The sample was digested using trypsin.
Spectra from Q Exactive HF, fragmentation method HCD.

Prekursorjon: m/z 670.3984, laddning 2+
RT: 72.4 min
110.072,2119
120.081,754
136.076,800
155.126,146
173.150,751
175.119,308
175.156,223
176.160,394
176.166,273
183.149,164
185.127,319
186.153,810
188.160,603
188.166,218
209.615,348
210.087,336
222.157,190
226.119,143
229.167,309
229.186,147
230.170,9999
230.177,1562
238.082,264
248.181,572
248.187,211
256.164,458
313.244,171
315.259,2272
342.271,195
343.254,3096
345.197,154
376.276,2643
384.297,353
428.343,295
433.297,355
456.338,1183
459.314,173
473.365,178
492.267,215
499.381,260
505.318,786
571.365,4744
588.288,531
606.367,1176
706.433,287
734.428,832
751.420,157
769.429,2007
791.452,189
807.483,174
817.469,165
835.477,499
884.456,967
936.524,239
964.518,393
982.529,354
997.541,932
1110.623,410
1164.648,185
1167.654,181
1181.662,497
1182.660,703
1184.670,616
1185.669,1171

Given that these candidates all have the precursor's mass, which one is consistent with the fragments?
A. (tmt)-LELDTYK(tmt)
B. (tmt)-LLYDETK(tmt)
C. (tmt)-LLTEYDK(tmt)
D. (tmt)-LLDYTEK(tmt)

D, i.e. (tmt)-LLDYTEK(tmt). Matched ions (b and y): 4 for A, 8 for B, 6 for C and 12 for D.

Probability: 0.99
Peaks accounted for:
136.08 → Y immonium
230.17 → tag ion
315.26 → a1
343.25 → b1
376.28 → y1
428.34 → a2
456.34 → b2
505.32 → y2
571.37 → b3
606.37 → y3
706.43 → a4
734.43 → b4
751.42 → y4-H2O
769.43 → y4
807.48 → a5
817.47 → b5-H2O
835.48 → b5
884.46 → y5
936.52 → a6
964.52 → b6
997.54 → y6